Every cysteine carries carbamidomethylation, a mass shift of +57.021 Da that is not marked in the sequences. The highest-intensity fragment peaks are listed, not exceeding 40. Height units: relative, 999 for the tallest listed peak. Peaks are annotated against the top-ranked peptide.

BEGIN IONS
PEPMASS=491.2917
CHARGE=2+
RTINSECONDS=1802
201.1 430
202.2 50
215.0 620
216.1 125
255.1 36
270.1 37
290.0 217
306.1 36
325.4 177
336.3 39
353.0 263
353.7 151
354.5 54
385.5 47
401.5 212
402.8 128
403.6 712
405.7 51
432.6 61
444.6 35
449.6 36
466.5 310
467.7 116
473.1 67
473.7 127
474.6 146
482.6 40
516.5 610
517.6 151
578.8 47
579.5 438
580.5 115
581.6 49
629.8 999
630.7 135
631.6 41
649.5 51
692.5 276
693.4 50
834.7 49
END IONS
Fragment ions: y5 629.8, y3 403.6, y4 516.5, b6 579.5, b5 466.5, b7 692.5, a4 325.4, y4 isotope 517.6, y5 isotope 630.7, b6 isotope 580.5, b7 isotope 693.4, y3-H2O 385.5, precursor-H2O²⁺ 482.6, b4-NH3 336.3, b5-NH3 449.6
Proposed peptide: (-17.03)-QAAVLLLDR, probability 0.90
Share of listed intensity explained: 56%
Backbone bonds with an ion: 4 of 8
Species: Streptomyces lividans
Measured neutral mass: 980.569 Da
Order not shown by the fragments: Q1-V4, D8-R9

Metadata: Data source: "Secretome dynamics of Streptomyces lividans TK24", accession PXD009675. Sample organism: Streptomyces lividans TK24. Sample conditions: strain: TK24; material: culture supernatant (secretome); medium: minimal medium; time: late-log exponential phase; method: in-solution digestion. Proteins were proteolysed with trypsin. Fragmentation = CID. Fragment tolerance: 0.5 m/z.